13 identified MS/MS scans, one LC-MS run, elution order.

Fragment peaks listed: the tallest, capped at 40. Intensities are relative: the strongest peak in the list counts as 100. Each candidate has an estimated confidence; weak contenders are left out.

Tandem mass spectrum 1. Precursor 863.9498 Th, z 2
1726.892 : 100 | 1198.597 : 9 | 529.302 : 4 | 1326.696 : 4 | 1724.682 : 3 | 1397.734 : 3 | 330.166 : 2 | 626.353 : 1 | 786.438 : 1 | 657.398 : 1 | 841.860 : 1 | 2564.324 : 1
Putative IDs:
* TVEAKPEGEEKPVTGR (strong)
Fragment annotation:
1726.892 : 100 = precursor | 1198.597 : 9 = b11 | 529.302 : 4 = b5 | 1326.696 : 4 = y12 | 1724.682 : 3 = ? | 1397.734 : 3 = y13 | 330.166 : 2 = b3 | 626.353 : 1 = b6 | 786.438 : 1 = y7 | 657.398 : 1 = y6 | 841.860 : 1 = ? | 2564.324 : 1 = ?

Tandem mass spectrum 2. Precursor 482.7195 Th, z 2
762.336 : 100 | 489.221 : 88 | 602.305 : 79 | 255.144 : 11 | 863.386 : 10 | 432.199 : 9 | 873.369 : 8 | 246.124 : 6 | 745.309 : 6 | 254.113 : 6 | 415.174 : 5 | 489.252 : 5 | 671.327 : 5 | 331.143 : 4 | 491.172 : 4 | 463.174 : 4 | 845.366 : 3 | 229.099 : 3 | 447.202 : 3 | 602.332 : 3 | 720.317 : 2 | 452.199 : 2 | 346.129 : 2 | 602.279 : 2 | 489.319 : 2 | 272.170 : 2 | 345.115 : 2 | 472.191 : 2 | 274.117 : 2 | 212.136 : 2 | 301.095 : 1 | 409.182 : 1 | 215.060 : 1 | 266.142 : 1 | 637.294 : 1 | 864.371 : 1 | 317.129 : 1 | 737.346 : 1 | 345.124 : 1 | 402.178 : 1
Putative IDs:
* TTC(+57.02)LGC(+57.02)PR (very strong)
Fragment annotation:
762.336 : 100 = y6 | 489.221 : 88 = y4 | 602.305 : 79 = y5 | 255.144 : 11 = y2-NH3 | 863.386 : 10 = y7 | 432.199 : 9 = y3 | 873.369 : 8 = ? | 246.124 : 6 = ? | 745.309 : 6 = y6-NH3 | 254.113 : 6 = ? | 415.174 : 5 = y3-NH3 | 489.252 : 5 = ? | 671.327 : 5 = ? | 331.143 : 4 = C(+57.02)LG internal | 491.172 : 4 = C(+57.02)LGC(+57.02) internal | 463.174 : 4 = ? | 845.366 : 3 = y7-H2O | 229.099 : 3 = ? | 447.202 : 3 = ? | 602.332 : 3 = ? | 720.317 : 2 = ? | 452.199 : 2 = ? | 346.129 : 2 = ? | 602.279 : 2 = ? | 489.319 : 2 = ? | 272.170 : 2 = y2 | 345.115 : 2 = ? | 472.191 : 2 = y4-NH3 | 274.117 : 2 = ? | 212.136 : 2 = ? | 301.095 : 1 = ? | 409.182 : 1 = ? | 215.060 : 1 = ? | 266.142 : 1 = ? | 637.294 : 1 = ? | 864.371 : 1 = ? | 317.129 : 1 = ? | 737.346 : 1 = ? | 345.124 : 1 = b3-H2O | 402.178 : 1 = ?

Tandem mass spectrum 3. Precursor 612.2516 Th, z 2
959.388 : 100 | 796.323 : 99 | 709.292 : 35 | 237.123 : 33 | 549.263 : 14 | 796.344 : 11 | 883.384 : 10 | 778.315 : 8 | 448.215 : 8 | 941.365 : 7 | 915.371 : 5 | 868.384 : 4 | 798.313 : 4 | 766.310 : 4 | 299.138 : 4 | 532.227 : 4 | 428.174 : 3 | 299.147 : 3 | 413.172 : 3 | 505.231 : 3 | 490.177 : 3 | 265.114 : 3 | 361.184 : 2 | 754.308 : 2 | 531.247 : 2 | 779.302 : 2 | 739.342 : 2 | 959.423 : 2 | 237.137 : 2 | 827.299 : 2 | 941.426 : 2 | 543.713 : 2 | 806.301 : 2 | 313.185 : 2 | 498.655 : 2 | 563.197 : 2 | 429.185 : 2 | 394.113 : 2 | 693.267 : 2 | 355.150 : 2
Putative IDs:
* TYYSC(+57.02)TSEGR (very strong)
Fragment annotation:
959.388 : 100 = y8 | 796.323 : 99 = y7 | 709.292 : 35 = y6 | 237.123 : 33 = a2 | 549.263 : 14 = y5 | 796.344 : 11 = ? | 883.384 : 10 = ? | 778.315 : 8 = y7-H2O | 448.215 : 8 = y4 | 941.365 : 7 = ? | 915.371 : 5 = ? | 868.384 : 4 = ? | 798.313 : 4 = ? | 766.310 : 4 = ? | 299.138 : 4 = ? | 532.227 : 4 = ? | 428.174 : 3 = ? | 299.147 : 3 = ? | 413.172 : 3 = ? | 505.231 : 3 = ? | 490.177 : 3 = ? | 265.114 : 3 = ? | 361.184 : 2 = y3 | 754.308 : 2 = ? | 531.247 : 2 = y5-H2O | 779.302 : 2 = y7-NH3 | 739.342 : 2 = ? | 959.423 : 2 = ? | 237.137 : 2 = ? | 827.299 : 2 = ? | 941.426 : 2 = ? | 543.713 : 2 = ? | 806.301 : 2 = ? | 313.185 : 2 = ? | 498.655 : 2 = ? | 563.197 : 2 = ? | 429.185 : 2 = ? | 394.113 : 2 = ? | 693.267 : 2 = ? | 355.150 : 2 = y6²⁺

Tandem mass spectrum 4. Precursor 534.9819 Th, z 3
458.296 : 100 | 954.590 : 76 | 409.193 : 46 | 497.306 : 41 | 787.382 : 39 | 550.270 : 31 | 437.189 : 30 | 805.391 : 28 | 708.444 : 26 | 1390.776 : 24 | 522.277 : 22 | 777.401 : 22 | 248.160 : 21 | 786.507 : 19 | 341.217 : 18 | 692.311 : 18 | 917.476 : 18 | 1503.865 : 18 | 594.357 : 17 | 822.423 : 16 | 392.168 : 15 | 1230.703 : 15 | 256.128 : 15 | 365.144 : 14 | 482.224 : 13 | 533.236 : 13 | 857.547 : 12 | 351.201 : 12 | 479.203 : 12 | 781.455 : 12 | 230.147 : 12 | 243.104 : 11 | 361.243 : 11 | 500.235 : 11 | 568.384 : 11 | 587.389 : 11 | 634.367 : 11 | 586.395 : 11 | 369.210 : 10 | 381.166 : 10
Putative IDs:
* VLGNAGHPASIKPITK (very strong)
Fragment annotation:
458.296 : 100 = y4 | 954.590 : 76 = y9 | 409.193 : 46 = ? | 497.306 : 41 = PASIK internal | 787.382 : 39 = ? | 550.270 : 31 = ? | 437.189 : 30 = ? | 805.391 : 28 = ? | 708.444 : 26 = ? | 1390.776 : 24 = y14 | 522.277 : 22 = ? | 777.401 : 22 = ? | 248.160 : 21 = y2 | 786.507 : 19 = y7 | 341.217 : 18 = ? | 692.311 : 18 = ? | 917.476 : 18 = ? | 1503.865 : 18 = y15 | 594.357 : 17 = PASIKP internal | 822.423 : 16 = ? | 392.168 : 15 = ? | 1230.703 : 15 = ? | 256.128 : 15 = PAS internal | 365.144 : 14 = ? | 482.224 : 13 = ? | 533.236 : 13 = ? | 857.547 : 12 = y8 | 351.201 : 12 = ? | 479.203 : 12 = ? | 781.455 : 12 = ? | 230.147 : 12 = y2-H2O | 243.104 : 11 = ? | 361.243 : 11 = y3 | 500.235 : 11 = ? | 568.384 : 11 = y5-H2O | 587.389 : 11 = ? | 634.367 : 11 = ? | 586.395 : 11 = y5 | 369.210 : 10 = PASI internal | 381.166 : 10 = ?

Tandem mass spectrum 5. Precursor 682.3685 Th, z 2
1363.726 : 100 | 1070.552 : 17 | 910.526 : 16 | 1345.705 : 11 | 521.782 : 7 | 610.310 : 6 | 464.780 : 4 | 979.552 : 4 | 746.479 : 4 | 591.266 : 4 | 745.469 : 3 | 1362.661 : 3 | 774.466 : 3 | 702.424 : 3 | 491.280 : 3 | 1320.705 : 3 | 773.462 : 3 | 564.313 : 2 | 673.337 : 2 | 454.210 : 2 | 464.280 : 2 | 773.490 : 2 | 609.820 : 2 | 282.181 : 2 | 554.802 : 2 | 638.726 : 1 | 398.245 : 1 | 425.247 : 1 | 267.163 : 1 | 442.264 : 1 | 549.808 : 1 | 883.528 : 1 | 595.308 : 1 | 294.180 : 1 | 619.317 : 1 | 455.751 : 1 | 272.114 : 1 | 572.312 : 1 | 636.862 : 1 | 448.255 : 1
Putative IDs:
* RFILTAAHC(+57.02)FK (strong)
Fragment annotation:
1363.726 : 100 = precursor | 1070.552 : 17 = b9 | 910.526 : 16 = b8 | 1345.705 : 11 = ? | 521.782 : 7 = ? | 610.310 : 6 = ? | 464.780 : 4 = ? | 979.552 : 4 = ? | 746.479 : 4 = ? | 591.266 : 4 = y4 | 745.469 : 3 = a7 | 1362.661 : 3 = ? | 774.466 : 3 = ? | 702.424 : 3 = b6 | 491.280 : 3 = ? | 1320.705 : 3 = ? | 773.462 : 3 = b7 | 564.313 : 2 = ? | 673.337 : 2 = ? | 454.210 : 2 = y3 | 464.280 : 2 = ? | 773.490 : 2 = ? | 609.820 : 2 = ? | 282.181 : 2 = ? | 554.802 : 2 = ? | 638.726 : 1 = ? | 398.245 : 1 = ? | 425.247 : 1 = ? | 267.163 : 1 = ? | 442.264 : 1 = ? | 549.808 : 1 = ? | 883.528 : 1 = ? | 595.308 : 1 = y10-H2O²⁺ | 294.180 : 1 = y2 | 619.317 : 1 = ? | 455.751 : 1 = ? | 272.114 : 1 = ? | 572.312 : 1 = ? | 636.862 : 1 = ? | 448.255 : 1 = ?

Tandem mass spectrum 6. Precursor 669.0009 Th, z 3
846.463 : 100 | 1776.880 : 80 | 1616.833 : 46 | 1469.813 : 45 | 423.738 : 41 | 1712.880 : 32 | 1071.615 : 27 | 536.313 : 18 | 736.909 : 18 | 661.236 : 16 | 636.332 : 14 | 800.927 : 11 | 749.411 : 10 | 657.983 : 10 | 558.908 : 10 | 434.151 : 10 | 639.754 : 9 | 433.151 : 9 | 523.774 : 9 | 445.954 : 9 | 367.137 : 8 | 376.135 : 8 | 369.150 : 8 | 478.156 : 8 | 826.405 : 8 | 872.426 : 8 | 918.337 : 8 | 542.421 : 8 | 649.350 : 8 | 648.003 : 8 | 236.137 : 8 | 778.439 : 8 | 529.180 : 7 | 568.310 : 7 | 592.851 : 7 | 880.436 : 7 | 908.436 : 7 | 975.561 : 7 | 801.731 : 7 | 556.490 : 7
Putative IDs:
* DLC(+57.02)M(+15.99)GNNIPKPLSTATTR (strong)
Fragment annotation:
846.463 : 100 = y8 | 1776.880 : 80 = y16 | 1616.833 : 46 = y15 | 1469.813 : 45 = y14 | 423.738 : 41 = y8²⁺ | 1712.880 : 32 = y16-CH4SO | 1071.615 : 27 = y10 | 536.313 : 18 = y10²⁺ | 736.909 : 18 = ? | 661.236 : 16 = ? | 636.332 : 14 = y6 | 800.927 : 11 = ? | 749.411 : 10 = y7 | 657.983 : 10 = ? | 558.908 : 10 = ? | 434.151 : 10 = ? | 639.754 : 9 = ? | 433.151 : 9 = M(+15.99)GNN internal | 523.774 : 9 = ? | 445.954 : 9 = ? | 367.137 : 8 = ? | 376.135 : 8 = ? | 369.150 : 8 = ? | 478.156 : 8 = ? | 826.405 : 8 = ? | 872.426 : 8 = ? | 918.337 : 8 = ? | 542.421 : 8 = ? | 649.350 : 8 = ? | 648.003 : 8 = ? | 236.137 : 8 = ? | 778.439 : 8 = ? | 529.180 : 7 = ? | 568.310 : 7 = ? | 592.851 : 7 = y11²⁺ | 880.436 : 7 = y16-NH3²⁺ | 908.436 : 7 = ? | 975.561 : 7 = ? | 801.731 : 7 = ? | 556.490 : 7 = ?

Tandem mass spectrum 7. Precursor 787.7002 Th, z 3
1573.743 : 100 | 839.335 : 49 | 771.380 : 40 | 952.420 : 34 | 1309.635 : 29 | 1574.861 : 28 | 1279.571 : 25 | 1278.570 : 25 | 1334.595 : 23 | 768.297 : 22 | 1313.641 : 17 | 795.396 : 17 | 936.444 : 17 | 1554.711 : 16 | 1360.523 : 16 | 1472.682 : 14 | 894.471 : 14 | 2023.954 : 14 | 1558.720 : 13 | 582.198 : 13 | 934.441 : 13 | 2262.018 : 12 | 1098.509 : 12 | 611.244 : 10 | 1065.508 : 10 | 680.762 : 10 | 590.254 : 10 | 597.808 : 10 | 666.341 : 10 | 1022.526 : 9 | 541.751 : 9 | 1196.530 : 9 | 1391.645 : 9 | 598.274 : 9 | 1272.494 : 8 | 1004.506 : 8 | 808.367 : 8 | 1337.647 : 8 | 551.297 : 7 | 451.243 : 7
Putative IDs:
* VSDNQGLHQESTILASVC(+57.02)DC(+57.02)K (strong)
Fragment annotation:
1573.743 : 100 = ? | 839.335 : 49 = y7 | 771.380 : 40 = ? | 952.420 : 34 = y8 | 1309.635 : 29 = ? | 1574.861 : 28 = ? | 1279.571 : 25 = b12-NH3 | 1278.570 : 25 = b12-H2O | 1334.595 : 23 = ? | 768.297 : 22 = y6 | 1313.641 : 17 = ? | 795.396 : 17 = ? | 936.444 : 17 = ? | 1554.711 : 16 = ? | 1360.523 : 16 = ? | 1472.682 : 14 = ? | 894.471 : 14 = ? | 2023.954 : 14 = ? | 1558.720 : 13 = ? | 582.198 : 13 = y4 | 934.441 : 13 = ? | 2262.018 : 12 = y20 | 1098.509 : 12 = ? | 611.244 : 10 = ? | 1065.508 : 10 = y9 | 680.762 : 10 = ? | 590.254 : 10 = ? | 597.808 : 10 = ? | 666.341 : 10 = ? | 1022.526 : 9 = ? | 541.751 : 9 = ? | 1196.530 : 9 = ? | 1391.645 : 9 = b13-H2O | 598.274 : 9 = b11²⁺ | 1272.494 : 8 = ? | 1004.506 : 8 = ? | 808.367 : 8 = ? | 1337.647 : 8 = ? | 551.297 : 7 = ? | 451.243 : 7 = ?

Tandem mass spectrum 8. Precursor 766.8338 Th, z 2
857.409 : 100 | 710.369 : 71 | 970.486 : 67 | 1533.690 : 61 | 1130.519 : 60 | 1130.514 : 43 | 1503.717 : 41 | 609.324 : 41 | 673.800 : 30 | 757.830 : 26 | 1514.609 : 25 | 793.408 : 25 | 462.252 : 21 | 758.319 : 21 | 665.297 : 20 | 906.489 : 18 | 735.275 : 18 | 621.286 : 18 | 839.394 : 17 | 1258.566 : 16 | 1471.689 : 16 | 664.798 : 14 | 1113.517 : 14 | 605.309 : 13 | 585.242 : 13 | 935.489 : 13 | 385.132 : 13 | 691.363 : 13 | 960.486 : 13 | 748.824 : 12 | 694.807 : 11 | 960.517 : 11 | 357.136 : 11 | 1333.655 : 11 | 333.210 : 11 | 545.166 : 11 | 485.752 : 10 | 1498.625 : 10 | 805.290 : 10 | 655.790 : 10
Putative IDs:
* DASEC(+57.02)LM(+15.99)TFESVK (very strong)
Fragment annotation:
857.409 : 100 = y7 | 710.369 : 71 = y6 | 970.486 : 67 = y8 | 1533.690 : 61 = ? | 1130.519 : 60 = y9 | 1130.514 : 43 = ? | 1503.717 : 41 = ? | 609.324 : 41 = y5 | 673.800 : 30 = y11²⁺ | 757.830 : 26 = precursor-H2O²⁺ | 1514.609 : 25 = ? | 793.408 : 25 = y7-CH4SO | 462.252 : 21 = y4 | 758.319 : 21 = precursor-NH3²⁺ | 665.297 : 20 = y11-NH3²⁺ | 906.489 : 18 = y8-CH4SO | 735.275 : 18 = ? | 621.286 : 18 = y10-H2O²⁺ | 839.394 : 17 = y7-H2O | 1258.566 : 16 = ? | 1471.689 : 16 = ? | 664.798 : 14 = y11-H2O²⁺ | 1113.517 : 14 = ? | 605.309 : 13 = ? | 585.242 : 13 = ? | 935.489 : 13 = ? | 385.132 : 13 = b4-H2O | 691.363 : 13 = ? | 960.486 : 13 = ? | 748.824 : 12 = ? | 694.807 : 11 = ? | 960.517 : 11 = ? | 357.136 : 11 = ? | 1333.655 : 11 = ? | 333.210 : 11 = y3 | 545.166 : 11 = b5-H2O | 485.752 : 10 = y8²⁺ | 1498.625 : 10 = ? | 805.290 : 10 = b7-H2O | 655.790 : 10 = ?

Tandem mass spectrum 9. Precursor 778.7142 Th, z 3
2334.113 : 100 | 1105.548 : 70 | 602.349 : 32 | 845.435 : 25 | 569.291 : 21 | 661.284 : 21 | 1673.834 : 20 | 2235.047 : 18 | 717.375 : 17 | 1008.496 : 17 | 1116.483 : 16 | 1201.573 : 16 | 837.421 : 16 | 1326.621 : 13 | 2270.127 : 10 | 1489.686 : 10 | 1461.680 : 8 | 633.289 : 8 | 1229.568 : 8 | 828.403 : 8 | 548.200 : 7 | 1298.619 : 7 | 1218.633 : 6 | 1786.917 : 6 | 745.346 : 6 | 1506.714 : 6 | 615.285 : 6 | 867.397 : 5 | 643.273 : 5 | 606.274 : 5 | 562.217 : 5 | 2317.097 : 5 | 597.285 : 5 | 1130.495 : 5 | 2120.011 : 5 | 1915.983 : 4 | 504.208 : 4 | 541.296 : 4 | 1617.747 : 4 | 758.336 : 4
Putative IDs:
* VNGM(+15.99)EIPKDDLPYQDPSASIK via the M+1 peak (strong)
Fragment annotation:
2334.113 : 100 = ? | 1105.548 : 70 = y10 | 602.349 : 32 = y6 | 845.435 : 25 = y8 | 569.291 : 21 = PKDDL internal | 661.284 : 21 = ? | 1673.834 : 20 = y15 | 2235.047 : 18 = ? | 717.375 : 17 = y7 | 1008.496 : 17 = y9 | 1116.483 : 16 = ? | 1201.573 : 16 = ? | 837.421 : 16 = y15²⁺ | 1326.621 : 13 = ? | 2270.127 : 10 = ? | 1489.686 : 10 = ? | 1461.680 : 8 = ? | 633.289 : 8 = ? | 1229.568 : 8 = ? | 828.403 : 8 = y8-NH3 | 548.200 : 7 = ? | 1298.619 : 7 = ? | 1218.633 : 6 = y11 | 1786.917 : 6 = y16 | 745.346 : 6 = ? | 1506.714 : 6 = ? | 615.285 : 6 = ? | 867.397 : 5 = ? | 643.273 : 5 = b6-NH3 | 606.274 : 5 = ? | 562.217 : 5 = ? | 2317.097 : 5 = ? | 597.285 : 5 = ? | 1130.495 : 5 = ? | 2120.011 : 5 = y19 | 1915.983 : 4 = ? | 504.208 : 4 = PYQD internal | 541.296 : 4 = ? | 1617.747 : 4 = ? | 758.336 : 4 = ?

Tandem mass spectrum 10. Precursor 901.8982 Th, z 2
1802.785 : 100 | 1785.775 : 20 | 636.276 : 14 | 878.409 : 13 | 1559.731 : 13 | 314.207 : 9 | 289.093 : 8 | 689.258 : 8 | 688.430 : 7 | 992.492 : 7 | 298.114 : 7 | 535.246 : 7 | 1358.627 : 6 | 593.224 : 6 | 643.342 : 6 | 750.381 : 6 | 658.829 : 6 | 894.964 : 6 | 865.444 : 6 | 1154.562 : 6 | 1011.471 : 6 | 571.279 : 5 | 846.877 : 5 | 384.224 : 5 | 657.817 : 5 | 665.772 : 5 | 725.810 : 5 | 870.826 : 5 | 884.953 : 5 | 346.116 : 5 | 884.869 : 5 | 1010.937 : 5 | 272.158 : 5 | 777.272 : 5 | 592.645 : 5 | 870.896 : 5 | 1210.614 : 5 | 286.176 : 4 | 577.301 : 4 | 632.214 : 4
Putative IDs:
* C(+57.02)QGVM(+15.99)GYLELTESDGK (strong)
Fragment annotation:
1802.785 : 100 = precursor | 1785.775 : 20 = ? | 636.276 : 14 = y6 | 878.409 : 13 = y8 | 1559.731 : 13 = ? | 314.207 : 9 = ? | 289.093 : 8 = b2 | 689.258 : 8 = ? | 688.430 : 7 = ? | 992.492 : 7 = ? | 298.114 : 7 = ? | 535.246 : 7 = y5 | 1358.627 : 6 = y12 | 593.224 : 6 = ? | 643.342 : 6 = ? | 750.381 : 6 = ? | 658.829 : 6 = ? | 894.964 : 6 = ? | 865.444 : 6 = ? | 1154.562 : 6 = y10 | 1011.471 : 6 = ? | 571.279 : 5 = ? | 846.877 : 5 = ? | 384.224 : 5 = ? | 657.817 : 5 = ? | 665.772 : 5 = ? | 725.810 : 5 = ? | 870.826 : 5 = ? | 884.953 : 5 = ? | 346.116 : 5 = b3 | 884.869 : 5 = ? | 1010.937 : 5 = ? | 272.158 : 5 = ? | 777.272 : 5 = ? | 592.645 : 5 = ? | 870.896 : 5 = ? | 1210.614 : 5 = ? | 286.176 : 4 = ? | 577.301 : 4 = ? | 632.214 : 4 = b6-NH3

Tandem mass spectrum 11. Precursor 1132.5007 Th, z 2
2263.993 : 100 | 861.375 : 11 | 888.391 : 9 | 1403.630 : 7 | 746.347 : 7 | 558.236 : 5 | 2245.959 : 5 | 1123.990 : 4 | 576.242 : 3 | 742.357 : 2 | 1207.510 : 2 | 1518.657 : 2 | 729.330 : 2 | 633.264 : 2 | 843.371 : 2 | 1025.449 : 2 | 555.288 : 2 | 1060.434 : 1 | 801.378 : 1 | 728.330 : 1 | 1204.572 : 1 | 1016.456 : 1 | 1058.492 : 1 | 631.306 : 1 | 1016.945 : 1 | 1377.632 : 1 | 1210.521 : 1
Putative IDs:
* SQC(+57.02)TVGLDPVFGDPC(+57.02)YGTYK (strong)
Fragment annotation:
2263.993 : 100 = precursor | 861.375 : 11 = b8 | 888.391 : 9 = y7 | 1403.630 : 7 = y12 | 746.347 : 7 = b7 | 558.236 : 5 = b5-H2O | 2245.959 : 5 = ? | 1123.990 : 4 = precursor-NH3²⁺ | 576.242 : 3 = b5 | 742.357 : 2 = ? | 1207.510 : 2 = y10 | 1518.657 : 2 = y13 | 729.330 : 2 = b7-NH3 | 633.264 : 2 = b6 | 843.371 : 2 = b8-H2O | 1025.449 : 2 = ? | 555.288 : 2 = ? | 1060.434 : 1 = y9 | 801.378 : 1 = ? | 728.330 : 1 = b7-H2O | 1204.572 : 1 = b11 | 1016.456 : 1 = y18-NH3²⁺ | 1058.492 : 1 = ? | 631.306 : 1 = y5 | 1016.945 : 1 = ? | 1377.632 : 1 = ? | 1210.521 : 1 = ?

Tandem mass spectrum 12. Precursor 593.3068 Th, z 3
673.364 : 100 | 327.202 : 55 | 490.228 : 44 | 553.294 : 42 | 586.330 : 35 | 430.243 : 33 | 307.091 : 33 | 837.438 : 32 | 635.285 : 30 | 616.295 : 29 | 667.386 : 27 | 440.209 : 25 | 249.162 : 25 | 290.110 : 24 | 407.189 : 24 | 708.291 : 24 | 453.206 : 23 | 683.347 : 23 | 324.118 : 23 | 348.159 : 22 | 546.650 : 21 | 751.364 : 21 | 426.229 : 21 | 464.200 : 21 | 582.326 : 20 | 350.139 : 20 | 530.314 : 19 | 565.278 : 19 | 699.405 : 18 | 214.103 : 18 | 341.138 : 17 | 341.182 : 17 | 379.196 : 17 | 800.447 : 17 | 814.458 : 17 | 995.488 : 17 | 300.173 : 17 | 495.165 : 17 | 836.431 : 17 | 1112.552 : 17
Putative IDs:
* LVNPEIFEYSGVWPK (very strong)
Fragment annotation:
673.364 : 100 = y6 | 327.202 : 55 = b3 | 490.228 : 44 = ? | 553.294 : 42 = b5 | 586.330 : 35 = y5 | 430.243 : 33 = y3 | 307.091 : 33 = ? | 837.438 : 32 = ? | 635.285 : 30 = ? | 616.295 : 29 = PEIFE internal | 667.386 : 27 = ? | 440.209 : 25 = VNPE internal | 249.162 : 25 = ? | 290.110 : 24 = ? | 407.189 : 24 = YSGV internal | 708.291 : 24 = ? | 453.206 : 23 = ? | 683.347 : 23 = ? | 324.118 : 23 = ? | 348.159 : 22 = ? | 546.650 : 21 = ? | 751.364 : 21 = ? | 426.229 : 21 = ? | 464.200 : 21 = ? | 582.326 : 20 = ? | 350.139 : 20 = ? | 530.314 : 19 = ? | 565.278 : 19 = ? | 699.405 : 18 = ? | 214.103 : 18 = ? | 341.138 : 17 = ? | 341.182 : 17 = ? | 379.196 : 17 = ? | 800.447 : 17 = ? | 814.458 : 17 = ? | 995.488 : 17 = ? | 300.173 : 17 = ? | 495.165 : 17 = ? | 836.431 : 17 = y7 | 1112.552 : 17 = y9

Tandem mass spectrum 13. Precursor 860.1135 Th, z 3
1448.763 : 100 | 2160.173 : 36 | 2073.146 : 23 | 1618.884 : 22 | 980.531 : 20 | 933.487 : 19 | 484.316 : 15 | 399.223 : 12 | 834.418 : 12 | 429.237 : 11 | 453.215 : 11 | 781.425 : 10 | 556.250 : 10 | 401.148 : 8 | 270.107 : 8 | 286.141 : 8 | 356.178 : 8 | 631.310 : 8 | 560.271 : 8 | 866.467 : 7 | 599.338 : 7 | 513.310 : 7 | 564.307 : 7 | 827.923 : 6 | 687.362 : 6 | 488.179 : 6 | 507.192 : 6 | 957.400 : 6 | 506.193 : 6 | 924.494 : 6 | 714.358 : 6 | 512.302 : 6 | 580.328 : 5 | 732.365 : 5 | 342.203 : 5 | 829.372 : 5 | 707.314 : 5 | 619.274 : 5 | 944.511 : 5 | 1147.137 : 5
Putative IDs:
* DATMSILDIGLPTGFIVDTDDLKK (strong)
Fragment annotation:
1448.763 : 100 = y13 | 2160.173 : 36 = y20 | 2073.146 : 23 = y19 | 1618.884 : 22 = y15 | 980.531 : 20 = y18²⁺ | 933.487 : 19 = y8 | 484.316 : 15 = ? | 399.223 : 12 = LDIG internal | 834.418 : 12 = y7 | 429.237 : 11 = SILD internal | 453.215 : 11 = ? | 781.425 : 10 = y14²⁺ | 556.250 : 10 = ? | 401.148 : 8 = b4-H2O | 270.107 : 8 = b3-H2O | 286.141 : 8 = DIG internal | 356.178 : 8 = ? | 631.310 : 8 = ? | 560.271 : 8 = ? | 866.467 : 7 = y16²⁺ | 599.338 : 7 = ? | 513.310 : 7 = ? | 564.307 : 7 = ? | 827.923 : 6 = ? | 687.362 : 6 = ? | 488.179 : 6 = b5-H2O | 507.192 : 6 = ? | 957.400 : 6 = ? | 506.193 : 6 = b5 | 924.494 : 6 = ? | 714.358 : 6 = ? | 512.302 : 6 = ? | 580.328 : 5 = ? | 732.365 : 5 = b7 | 342.203 : 5 = ILD internal | 829.372 : 5 = b8-H2O | 707.314 : 5 = ? | 619.274 : 5 = b6 | 944.511 : 5 = ? | 1147.137 : 5 = ?

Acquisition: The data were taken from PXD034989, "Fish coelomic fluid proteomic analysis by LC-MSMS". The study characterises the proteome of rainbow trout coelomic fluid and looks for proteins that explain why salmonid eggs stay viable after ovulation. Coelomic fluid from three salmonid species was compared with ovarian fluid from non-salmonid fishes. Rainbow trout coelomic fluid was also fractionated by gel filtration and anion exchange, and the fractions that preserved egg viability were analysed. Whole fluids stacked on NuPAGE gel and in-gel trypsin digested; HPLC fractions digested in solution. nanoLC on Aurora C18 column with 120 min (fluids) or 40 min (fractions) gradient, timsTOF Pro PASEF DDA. The enzyme used for digestion was trypsin. Mass spectrometer: timsTOF Pro.